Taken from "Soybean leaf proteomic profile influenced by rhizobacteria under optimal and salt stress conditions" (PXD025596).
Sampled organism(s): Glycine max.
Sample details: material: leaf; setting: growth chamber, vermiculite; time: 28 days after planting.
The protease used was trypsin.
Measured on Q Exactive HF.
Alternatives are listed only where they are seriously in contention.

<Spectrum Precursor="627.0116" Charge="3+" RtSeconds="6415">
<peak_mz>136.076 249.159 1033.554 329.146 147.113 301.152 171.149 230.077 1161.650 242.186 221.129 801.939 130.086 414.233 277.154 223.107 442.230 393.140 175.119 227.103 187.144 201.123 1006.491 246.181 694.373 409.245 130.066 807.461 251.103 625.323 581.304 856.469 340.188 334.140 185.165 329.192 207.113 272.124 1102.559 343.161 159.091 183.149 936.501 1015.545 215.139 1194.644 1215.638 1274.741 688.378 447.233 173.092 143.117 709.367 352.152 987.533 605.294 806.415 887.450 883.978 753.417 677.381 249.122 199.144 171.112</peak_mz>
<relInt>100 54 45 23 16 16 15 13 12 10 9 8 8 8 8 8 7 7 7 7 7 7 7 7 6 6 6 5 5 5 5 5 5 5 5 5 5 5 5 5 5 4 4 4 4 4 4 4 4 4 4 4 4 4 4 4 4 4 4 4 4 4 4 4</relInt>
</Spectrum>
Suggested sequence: LYGGDVLKPEILGDYVK - 99%
Modified residues: none; Monoisotopic mass: 1878.0139 Da; Precursor error: -0.5 ppm; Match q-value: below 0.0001; Protein match: Amidase domain-containing protein (LOC100807674, I1LBD3); Residues: 230-246; Organism: Glycine max
Fragment matches: 130.086: y1-NH3; 136.076: immonium Y; 143.117: int LG-CO; 147.113: y1; 171.112: int LG; 227.103: int PE; 230.077: int GGD; 242.186: int LK; 246.181: y2; 249.159: a2; 272.124: int GDV; 277.154: b2; 329.146: int GGDV; 340.188: int PEI; 393.140: int YGGD; 409.245: y3; 605.294: b6; 625.323: int PEILGD; 694.373: y6; 801.939: y15 2+; 807.461: y7; 936.501: y8; 1015.545: y9-H2O; 1033.554: y9; 1161.650: y10; 1274.741: y11
Further peaks fit a co-eluting peptide: VVSYTIIDGELLQHYK, charge 3, m/z 626.67; its peaks: 199.144: b2; 447.233: y3; 688.378: y5; 1102.559: y9; 1215.638: y10